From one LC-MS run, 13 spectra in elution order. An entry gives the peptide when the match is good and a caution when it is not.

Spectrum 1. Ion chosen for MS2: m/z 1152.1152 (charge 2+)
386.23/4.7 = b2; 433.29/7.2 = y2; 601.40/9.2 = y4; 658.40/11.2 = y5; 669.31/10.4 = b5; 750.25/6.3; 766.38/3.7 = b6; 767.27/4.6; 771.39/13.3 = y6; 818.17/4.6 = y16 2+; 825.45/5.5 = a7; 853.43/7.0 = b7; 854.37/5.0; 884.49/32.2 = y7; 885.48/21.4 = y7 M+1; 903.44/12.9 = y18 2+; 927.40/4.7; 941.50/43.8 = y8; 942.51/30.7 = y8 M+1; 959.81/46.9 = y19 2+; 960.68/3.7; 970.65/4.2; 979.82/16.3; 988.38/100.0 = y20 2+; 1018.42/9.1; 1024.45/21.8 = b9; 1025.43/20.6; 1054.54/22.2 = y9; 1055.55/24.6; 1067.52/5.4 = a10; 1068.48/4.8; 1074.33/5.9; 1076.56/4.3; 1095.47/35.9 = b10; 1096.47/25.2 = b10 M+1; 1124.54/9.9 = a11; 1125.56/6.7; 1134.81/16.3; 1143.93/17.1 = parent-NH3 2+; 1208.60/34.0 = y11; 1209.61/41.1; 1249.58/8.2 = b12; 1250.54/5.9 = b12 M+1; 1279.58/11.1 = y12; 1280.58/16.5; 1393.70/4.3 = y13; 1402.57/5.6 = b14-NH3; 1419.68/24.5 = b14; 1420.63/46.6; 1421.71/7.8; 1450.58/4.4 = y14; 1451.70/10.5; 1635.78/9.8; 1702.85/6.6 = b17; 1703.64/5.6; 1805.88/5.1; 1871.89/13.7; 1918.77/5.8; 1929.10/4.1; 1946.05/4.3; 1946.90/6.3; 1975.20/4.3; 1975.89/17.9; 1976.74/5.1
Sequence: (+229.16)-VGP(+15.99)P(+15.99)GPSGNAGPP(+15.99)GP(+15.99)P(+15.99)GPAGK(+229.16)
Conf.: tentative, 55%
Could also be: (+229.16)-VGPP(+15.99)GP(+15.99)SGNAGPP(+15.99)GP(+15.99)P(+15.99)GPAGK(+229.16) [doubtful, 15%]

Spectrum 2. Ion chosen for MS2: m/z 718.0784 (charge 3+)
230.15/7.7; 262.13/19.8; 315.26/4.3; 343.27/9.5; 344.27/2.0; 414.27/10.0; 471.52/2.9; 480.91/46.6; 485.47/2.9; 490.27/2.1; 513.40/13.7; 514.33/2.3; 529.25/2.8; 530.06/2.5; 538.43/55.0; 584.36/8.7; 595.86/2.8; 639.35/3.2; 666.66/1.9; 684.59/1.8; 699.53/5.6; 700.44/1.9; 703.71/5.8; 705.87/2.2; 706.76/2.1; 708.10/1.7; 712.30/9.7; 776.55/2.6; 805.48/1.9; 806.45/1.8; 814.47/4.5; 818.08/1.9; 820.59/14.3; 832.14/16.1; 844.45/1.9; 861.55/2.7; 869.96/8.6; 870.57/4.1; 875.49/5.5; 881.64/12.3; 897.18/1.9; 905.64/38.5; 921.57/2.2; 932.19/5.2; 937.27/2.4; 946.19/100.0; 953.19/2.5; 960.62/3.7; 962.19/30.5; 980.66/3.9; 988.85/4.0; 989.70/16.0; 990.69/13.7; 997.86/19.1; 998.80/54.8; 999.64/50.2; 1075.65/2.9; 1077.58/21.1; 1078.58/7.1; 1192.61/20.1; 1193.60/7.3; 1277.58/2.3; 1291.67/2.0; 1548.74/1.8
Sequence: not identified

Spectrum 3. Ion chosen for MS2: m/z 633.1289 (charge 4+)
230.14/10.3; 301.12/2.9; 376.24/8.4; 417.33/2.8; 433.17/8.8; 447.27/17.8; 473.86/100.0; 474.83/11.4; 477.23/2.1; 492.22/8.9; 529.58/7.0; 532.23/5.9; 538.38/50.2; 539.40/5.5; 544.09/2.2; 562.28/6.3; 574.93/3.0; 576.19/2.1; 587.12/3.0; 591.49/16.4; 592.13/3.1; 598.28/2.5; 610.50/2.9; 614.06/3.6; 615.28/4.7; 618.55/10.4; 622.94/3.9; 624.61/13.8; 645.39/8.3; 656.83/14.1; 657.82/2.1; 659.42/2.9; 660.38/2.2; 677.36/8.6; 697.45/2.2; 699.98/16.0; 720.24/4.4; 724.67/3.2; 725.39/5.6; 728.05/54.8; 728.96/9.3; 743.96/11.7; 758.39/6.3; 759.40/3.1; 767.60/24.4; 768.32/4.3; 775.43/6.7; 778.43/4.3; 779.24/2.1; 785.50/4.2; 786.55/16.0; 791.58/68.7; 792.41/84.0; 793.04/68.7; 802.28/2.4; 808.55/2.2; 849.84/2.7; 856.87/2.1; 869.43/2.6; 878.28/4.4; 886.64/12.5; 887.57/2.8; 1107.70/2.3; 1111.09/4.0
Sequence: no peptide assigned

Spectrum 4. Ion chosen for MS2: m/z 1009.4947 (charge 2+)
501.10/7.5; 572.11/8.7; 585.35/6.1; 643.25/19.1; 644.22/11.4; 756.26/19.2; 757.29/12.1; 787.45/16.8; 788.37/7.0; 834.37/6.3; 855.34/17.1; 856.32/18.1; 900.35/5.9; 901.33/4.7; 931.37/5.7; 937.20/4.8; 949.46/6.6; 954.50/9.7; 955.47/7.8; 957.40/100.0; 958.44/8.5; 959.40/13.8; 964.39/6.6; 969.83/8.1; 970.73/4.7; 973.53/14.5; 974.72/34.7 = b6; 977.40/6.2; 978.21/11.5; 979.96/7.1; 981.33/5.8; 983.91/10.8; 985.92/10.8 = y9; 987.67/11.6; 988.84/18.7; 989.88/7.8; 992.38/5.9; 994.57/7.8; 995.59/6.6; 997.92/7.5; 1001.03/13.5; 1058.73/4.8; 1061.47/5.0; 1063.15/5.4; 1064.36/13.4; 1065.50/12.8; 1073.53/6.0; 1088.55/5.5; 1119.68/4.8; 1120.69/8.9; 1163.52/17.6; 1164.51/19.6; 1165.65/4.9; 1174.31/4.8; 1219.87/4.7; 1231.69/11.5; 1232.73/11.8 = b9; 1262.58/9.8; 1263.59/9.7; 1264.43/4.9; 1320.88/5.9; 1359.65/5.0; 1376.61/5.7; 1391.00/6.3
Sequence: (+229.16)-DSYESYGNSRSAPPTR at M+2
Conf.: tentative, 45%

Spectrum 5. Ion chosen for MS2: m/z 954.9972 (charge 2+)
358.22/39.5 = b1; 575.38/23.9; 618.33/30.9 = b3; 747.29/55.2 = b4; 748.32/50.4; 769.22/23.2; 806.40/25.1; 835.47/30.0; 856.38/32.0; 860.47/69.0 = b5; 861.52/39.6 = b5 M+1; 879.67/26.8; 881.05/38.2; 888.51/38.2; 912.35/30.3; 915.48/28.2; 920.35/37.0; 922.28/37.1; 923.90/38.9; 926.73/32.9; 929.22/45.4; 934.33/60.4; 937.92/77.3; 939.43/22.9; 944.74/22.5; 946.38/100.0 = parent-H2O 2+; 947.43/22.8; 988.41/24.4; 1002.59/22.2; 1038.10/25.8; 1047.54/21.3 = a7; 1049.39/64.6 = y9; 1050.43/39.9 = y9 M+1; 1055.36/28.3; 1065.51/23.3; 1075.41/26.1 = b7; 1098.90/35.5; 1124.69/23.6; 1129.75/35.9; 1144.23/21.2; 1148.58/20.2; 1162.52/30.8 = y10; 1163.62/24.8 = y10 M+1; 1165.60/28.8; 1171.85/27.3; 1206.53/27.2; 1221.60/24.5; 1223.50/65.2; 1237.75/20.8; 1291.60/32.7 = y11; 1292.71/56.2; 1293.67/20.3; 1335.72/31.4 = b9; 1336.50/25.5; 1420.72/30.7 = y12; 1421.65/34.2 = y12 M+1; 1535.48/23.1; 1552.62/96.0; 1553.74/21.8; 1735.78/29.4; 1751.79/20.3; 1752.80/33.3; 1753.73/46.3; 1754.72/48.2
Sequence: (+229.16)-QMEQ(+0.98)ISQFLQAAER
Conf.: confident, 98%

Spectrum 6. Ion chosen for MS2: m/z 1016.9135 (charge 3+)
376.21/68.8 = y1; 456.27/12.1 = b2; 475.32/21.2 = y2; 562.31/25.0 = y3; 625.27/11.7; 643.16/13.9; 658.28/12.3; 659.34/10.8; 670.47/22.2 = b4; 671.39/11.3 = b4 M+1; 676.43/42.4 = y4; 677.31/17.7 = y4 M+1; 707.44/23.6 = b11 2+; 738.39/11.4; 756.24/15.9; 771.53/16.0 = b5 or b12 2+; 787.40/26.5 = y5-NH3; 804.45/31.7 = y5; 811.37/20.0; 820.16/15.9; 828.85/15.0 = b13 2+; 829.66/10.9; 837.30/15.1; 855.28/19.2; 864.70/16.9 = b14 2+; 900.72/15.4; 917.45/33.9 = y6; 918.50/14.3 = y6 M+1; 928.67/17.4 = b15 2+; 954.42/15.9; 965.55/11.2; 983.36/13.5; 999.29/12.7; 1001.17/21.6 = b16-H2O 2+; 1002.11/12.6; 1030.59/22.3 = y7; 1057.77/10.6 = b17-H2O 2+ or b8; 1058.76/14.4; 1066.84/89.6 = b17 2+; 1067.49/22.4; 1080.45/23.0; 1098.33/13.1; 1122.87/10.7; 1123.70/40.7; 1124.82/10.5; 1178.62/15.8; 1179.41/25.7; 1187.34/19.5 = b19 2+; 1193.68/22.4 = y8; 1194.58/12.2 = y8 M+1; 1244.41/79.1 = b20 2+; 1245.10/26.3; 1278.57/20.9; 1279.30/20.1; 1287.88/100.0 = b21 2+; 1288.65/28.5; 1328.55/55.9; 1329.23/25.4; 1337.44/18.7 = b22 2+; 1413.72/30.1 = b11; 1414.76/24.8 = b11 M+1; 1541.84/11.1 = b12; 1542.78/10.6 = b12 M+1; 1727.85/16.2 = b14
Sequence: (+229.16)-IITITGTQDQIQN(+0.98)AQYLLQNSVK(+229.16)
Conf.: tentative, 45%
Could also be: (+229.16)-IITITGTQDQIQ(+0.98)NAQYLLQNSVK(+229.16) [doubtful, 25%]; (+229.16)-IITITGTQDQ(+0.98)IQNAQYLLQNSVK(+229.16) [doubtful, 5%]

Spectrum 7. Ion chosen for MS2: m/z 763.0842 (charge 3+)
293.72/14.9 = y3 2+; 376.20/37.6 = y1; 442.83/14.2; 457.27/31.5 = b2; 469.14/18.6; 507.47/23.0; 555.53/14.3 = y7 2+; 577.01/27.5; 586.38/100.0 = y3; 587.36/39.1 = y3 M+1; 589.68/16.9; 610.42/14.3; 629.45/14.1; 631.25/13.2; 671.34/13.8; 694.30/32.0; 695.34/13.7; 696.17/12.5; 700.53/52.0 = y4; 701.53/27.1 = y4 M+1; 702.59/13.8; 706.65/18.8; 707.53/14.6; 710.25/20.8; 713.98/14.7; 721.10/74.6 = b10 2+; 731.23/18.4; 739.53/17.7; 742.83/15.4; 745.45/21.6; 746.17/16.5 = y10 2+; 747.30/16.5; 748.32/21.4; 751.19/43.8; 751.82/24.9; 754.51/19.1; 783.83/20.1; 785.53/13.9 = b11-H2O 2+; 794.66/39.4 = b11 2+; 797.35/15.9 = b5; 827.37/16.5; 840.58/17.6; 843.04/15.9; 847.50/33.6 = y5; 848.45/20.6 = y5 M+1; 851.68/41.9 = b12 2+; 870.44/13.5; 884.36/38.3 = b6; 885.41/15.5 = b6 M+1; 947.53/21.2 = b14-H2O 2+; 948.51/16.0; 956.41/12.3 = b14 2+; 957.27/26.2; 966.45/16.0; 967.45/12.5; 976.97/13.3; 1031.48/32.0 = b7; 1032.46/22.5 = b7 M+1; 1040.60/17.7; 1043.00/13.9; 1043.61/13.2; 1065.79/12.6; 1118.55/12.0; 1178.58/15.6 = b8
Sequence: (+229.16)-QVPNESFFN(+0.98)FFNPLK(+229.16)
Conf.: fairly confident, 90%

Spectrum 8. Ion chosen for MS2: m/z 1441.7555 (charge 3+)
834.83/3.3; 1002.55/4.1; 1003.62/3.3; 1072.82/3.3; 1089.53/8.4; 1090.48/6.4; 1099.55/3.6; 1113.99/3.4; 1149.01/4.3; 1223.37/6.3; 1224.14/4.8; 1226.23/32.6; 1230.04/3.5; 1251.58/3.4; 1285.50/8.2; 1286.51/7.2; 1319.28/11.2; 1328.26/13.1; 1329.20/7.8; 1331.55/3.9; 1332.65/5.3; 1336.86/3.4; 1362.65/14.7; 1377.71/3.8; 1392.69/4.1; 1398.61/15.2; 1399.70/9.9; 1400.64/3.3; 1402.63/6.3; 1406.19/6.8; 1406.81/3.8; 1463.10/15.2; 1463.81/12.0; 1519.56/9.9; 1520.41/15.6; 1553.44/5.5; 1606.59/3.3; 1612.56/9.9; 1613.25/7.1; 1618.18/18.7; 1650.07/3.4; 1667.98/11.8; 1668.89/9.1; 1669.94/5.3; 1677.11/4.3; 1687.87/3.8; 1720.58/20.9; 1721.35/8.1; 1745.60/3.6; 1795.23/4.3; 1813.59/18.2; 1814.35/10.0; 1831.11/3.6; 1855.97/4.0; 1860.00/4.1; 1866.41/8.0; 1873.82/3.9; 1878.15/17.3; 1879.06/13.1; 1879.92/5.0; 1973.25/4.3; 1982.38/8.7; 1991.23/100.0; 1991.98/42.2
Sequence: unknown

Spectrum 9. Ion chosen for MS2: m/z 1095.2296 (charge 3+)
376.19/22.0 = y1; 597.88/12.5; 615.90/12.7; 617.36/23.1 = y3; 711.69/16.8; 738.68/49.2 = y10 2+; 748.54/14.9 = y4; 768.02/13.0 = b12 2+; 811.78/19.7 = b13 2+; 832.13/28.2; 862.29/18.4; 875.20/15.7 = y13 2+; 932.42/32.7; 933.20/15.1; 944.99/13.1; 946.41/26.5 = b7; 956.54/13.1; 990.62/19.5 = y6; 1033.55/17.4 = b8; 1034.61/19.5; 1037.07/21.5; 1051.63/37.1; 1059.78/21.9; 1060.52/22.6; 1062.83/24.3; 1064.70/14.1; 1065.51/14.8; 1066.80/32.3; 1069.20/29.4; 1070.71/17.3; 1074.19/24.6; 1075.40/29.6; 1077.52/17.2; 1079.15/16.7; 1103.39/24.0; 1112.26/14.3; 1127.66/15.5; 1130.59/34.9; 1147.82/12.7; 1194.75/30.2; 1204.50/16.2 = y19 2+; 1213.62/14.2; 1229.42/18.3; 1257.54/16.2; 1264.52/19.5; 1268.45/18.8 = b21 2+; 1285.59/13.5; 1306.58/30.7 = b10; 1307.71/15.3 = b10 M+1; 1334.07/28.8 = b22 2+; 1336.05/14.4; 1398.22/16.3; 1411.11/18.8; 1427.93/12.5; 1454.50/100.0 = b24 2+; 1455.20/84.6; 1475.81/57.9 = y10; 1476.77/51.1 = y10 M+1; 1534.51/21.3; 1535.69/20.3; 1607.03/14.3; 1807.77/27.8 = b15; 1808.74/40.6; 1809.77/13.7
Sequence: (+229.16)-AC(+57.02)IEN(+0.98)GASC(+57.02)IDISGEPQFLELMQLK(+229.16) at M+1
Conf.: tentative, 55%
Could also be: (+229.16)-AC(+57.02)IEN(+0.98)GASC(+57.02)IDISGEPQ(+0.98)FLELMQLK(+229.16) [doubtful, 30%]

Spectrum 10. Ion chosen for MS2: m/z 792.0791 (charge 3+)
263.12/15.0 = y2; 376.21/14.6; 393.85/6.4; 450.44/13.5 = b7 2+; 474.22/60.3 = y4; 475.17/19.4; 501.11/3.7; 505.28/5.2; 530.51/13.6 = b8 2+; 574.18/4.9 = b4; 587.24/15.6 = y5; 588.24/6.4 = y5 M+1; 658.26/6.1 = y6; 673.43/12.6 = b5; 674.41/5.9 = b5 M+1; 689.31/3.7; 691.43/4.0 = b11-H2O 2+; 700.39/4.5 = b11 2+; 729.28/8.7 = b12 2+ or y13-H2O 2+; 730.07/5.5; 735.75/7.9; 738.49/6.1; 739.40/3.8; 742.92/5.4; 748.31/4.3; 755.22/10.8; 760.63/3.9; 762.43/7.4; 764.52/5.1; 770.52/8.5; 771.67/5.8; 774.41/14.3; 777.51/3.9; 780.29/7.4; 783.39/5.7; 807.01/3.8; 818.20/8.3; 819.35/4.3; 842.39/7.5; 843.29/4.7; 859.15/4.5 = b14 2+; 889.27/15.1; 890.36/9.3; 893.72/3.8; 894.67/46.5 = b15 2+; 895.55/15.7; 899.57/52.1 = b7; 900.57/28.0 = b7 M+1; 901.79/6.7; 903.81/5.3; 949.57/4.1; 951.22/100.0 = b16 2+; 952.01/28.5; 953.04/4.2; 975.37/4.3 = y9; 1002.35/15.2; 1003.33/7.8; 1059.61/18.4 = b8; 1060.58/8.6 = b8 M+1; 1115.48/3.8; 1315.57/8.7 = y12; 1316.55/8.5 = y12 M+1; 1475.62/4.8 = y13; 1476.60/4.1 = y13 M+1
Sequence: (+229.16)-GTSVVLIC(+57.02)PQDGMEAIPNPF
Conf.: confident, 99%

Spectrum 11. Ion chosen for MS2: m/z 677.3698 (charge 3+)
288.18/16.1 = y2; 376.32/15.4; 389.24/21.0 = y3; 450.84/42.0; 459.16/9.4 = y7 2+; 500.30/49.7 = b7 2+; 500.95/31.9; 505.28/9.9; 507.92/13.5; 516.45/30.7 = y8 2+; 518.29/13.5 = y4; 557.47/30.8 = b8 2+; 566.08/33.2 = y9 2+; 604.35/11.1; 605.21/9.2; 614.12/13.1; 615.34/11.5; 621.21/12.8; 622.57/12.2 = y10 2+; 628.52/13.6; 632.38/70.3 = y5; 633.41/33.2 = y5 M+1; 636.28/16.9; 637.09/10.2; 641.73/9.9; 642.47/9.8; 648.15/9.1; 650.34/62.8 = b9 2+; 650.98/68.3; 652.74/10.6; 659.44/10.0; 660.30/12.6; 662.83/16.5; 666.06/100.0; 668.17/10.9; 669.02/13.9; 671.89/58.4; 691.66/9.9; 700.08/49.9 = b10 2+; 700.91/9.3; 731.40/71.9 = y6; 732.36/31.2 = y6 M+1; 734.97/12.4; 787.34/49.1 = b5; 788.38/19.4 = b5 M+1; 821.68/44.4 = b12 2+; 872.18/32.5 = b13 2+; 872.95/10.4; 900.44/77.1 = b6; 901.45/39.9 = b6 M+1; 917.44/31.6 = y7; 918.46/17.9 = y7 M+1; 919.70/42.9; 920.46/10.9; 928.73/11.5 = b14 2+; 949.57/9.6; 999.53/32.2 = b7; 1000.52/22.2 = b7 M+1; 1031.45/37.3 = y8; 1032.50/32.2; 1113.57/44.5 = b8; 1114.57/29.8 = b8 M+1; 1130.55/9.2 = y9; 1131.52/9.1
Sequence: (+229.16)-VN(+0.98)DDIIVNWVNETLR
Conf.: fairly confident, 90%

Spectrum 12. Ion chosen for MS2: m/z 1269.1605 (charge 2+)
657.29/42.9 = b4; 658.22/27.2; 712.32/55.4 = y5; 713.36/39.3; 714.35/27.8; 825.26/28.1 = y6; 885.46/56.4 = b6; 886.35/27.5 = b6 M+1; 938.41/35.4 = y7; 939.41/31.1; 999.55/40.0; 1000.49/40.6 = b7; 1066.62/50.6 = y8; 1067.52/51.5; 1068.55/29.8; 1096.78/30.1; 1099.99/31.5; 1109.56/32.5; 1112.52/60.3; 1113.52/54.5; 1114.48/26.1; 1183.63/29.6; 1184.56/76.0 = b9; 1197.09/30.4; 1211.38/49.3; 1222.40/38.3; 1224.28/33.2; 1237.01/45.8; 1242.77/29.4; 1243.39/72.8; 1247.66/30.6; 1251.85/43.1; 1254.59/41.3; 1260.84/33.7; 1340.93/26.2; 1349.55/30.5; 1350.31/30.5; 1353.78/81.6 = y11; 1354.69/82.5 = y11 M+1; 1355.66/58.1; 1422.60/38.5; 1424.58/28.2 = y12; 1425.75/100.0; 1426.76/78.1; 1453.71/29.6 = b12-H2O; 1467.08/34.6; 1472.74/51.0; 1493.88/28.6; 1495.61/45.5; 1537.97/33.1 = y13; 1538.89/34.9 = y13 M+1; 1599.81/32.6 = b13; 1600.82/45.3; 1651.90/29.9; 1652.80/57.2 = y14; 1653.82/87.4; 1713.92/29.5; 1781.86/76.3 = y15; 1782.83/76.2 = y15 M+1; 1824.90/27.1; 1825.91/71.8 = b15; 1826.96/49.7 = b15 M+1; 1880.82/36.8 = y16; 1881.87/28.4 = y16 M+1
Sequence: (+229.16)-DPSQVEN(+0.98)LASSLQLITEC(+57.02)FR
Conf.: tentative, 40%
Could also be: (+229.16)-DPSQVENLASSLQ(+0.98)LITEC(+57.02)FR [doubtful, 25%]; (+229.16)-DPSQVENLASSLQLITEC(+57.02)FR at M+1 [doubtful, 20%]

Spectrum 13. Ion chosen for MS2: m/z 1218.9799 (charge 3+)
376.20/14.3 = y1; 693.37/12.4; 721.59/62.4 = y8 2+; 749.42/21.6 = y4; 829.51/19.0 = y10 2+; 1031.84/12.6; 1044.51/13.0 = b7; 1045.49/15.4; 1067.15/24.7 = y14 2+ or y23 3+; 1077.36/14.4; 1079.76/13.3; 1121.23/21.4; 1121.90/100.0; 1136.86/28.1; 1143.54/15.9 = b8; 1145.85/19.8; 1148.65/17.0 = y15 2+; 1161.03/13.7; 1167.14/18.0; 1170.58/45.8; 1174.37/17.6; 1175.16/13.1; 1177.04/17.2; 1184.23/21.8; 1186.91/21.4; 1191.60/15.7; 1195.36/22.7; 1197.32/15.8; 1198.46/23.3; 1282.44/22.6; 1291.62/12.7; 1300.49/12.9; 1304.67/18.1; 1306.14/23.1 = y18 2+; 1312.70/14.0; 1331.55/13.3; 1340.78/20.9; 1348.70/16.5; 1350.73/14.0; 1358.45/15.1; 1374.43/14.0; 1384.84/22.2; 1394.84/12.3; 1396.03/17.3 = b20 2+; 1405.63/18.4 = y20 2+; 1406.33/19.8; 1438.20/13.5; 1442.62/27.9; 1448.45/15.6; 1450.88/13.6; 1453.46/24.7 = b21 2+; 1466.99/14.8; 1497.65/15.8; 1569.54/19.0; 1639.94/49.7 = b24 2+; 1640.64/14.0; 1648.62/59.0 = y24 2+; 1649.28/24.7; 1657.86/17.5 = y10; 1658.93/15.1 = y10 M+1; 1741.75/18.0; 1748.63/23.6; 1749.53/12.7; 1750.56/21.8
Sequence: (+229.16)-EPC(+57.02)VESLVSQYFQTVTDYGK(+229.16)DLMEK(+229.16) at M+1
Conf.: leaning, 75%

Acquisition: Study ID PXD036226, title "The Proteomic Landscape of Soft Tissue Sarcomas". The biological source of the sample is Homo sapiens. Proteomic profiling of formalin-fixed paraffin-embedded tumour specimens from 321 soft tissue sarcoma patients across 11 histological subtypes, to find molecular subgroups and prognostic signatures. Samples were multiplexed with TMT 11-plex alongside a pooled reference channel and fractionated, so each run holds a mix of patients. Conditions of this sample: material: formalin-fixed paraffin-embedded tumour tissue; clinical group: soft tissue sarcoma; mixed: 10 sarcoma patient samples plus pooled reference; fraction: high-pH fraction 05. Cleaved with trypsin. MS2 spectra: CID, acquired on Orbitrap Fusion Lumos. MS2 resolution: low (0.5 m/z tolerance).